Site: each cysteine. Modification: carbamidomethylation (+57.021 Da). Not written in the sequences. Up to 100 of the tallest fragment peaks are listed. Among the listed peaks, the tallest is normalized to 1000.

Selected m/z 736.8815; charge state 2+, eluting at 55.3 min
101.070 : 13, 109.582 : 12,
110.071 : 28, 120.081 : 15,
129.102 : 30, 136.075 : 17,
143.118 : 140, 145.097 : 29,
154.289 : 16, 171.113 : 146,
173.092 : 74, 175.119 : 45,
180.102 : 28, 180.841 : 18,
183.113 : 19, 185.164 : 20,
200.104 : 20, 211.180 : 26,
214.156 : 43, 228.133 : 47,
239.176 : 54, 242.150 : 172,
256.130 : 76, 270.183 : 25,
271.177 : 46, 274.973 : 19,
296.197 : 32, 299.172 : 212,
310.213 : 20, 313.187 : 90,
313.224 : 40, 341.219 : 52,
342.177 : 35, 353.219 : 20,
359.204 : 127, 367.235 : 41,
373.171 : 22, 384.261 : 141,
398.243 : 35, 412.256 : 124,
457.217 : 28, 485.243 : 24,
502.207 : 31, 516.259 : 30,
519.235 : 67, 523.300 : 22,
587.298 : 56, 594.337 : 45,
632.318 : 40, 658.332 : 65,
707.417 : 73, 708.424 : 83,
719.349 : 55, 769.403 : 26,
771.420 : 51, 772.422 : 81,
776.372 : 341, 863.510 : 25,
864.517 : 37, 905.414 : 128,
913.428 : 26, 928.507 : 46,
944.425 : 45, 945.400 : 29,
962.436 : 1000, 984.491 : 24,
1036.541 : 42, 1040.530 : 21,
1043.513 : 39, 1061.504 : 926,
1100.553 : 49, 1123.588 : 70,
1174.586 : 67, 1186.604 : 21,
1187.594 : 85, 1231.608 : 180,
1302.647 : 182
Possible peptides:
- AVAGIVGEGSLCPSR, probability 99%
Modified residues: only the fixed ones | Molecular formula: C61H105N19O21S | Intensity explained: 70% | Backbone bonds with an ion: 12 of 14 | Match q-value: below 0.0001 | Protein match: Transcription factor/nuclear export subunit 2 (TGME49_270930, S8F4P7) | Precursor neutral mass: 1471.748 Da
Peak labels: 143.118 a2; 171.113 b2; 175.119 y1; 214.156 a3; 228.133 int. VAG; 242.150 b3; 270.183 int. GIV; 271.177 a4; 299.172 b4; 341.219 int. VAGI; 342.177 y3-NH3; 359.204 y3; 384.261 a5; 412.256 b5; 502.207 y4-NH3; 519.235 y4; 632.318 y5; 719.349 y6; 776.372 y7; 905.414 y8; 944.425 y9-H2O; 945.400 y9-NH3; 962.436 y9; 1061.504 y10; 1174.586 y11; 1231.608 y12; 1302.647 y13
Another precursor seems to contribute: TALSGDGVLAAPM(+15.99)PR (2+, m/z 736.38): 173.092 b2; 516.259 y4; 587.298 y5; 658.332 y6; 771.420 y7

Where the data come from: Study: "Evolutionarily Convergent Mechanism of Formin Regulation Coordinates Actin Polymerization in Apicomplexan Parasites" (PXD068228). Species: Toxoplasma gondii ME49. Sample details: strain: ME49; extract: in-gel tryptic digest. Protease: trypsin. Mass spectrometer used: Orbitrap Eclipse.